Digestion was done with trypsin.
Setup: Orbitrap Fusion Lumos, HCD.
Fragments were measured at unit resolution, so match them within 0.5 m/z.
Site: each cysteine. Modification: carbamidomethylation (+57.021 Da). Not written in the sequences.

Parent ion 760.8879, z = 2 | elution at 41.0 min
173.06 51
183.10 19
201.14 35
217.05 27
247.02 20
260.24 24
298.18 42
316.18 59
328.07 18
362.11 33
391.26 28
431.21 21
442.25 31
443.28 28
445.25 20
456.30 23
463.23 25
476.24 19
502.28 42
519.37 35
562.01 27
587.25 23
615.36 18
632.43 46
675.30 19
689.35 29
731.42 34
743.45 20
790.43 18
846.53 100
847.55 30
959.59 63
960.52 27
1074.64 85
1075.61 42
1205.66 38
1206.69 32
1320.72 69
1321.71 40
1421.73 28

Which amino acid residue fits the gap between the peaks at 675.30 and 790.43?
Subtraction gives 115.13, which matches the residue mass of aspartate (D) (115.03).

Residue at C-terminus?
Residue: lysine (K).

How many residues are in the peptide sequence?
A total of 13 residues.

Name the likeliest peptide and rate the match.
VTDMDIDVIQMLK
ID confidence: 99%

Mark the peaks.
y2 at 260.24; y3 at 391.26; y4 at 519.37; y5 at 632.43; y6 at 731.42; y7 at 846.53; y8 at 959.59; y9 at 1074.64; y10 at 1205.66; y11 at 1320.72; y12 at 1421.73; b2 at 201.14; b3 at 316.18; b6 at 675.30; b7 at 790.43; y4-NH3 at 502.28; y5-NH3 at 615.36; b2-H2O at 183.10; b3-H2O at 298.18; a2 at 173.06; y7 isotope at 847.55; y8 isotope at 960.52; y9 isotope at 1075.61; y10 isotope at 1206.69; y11 isotope at 1321.71

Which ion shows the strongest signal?
The peak at m/z 846.53 is y7: the last 7 residues (DVIQMLK), charge 1+.

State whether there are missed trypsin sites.
It has none.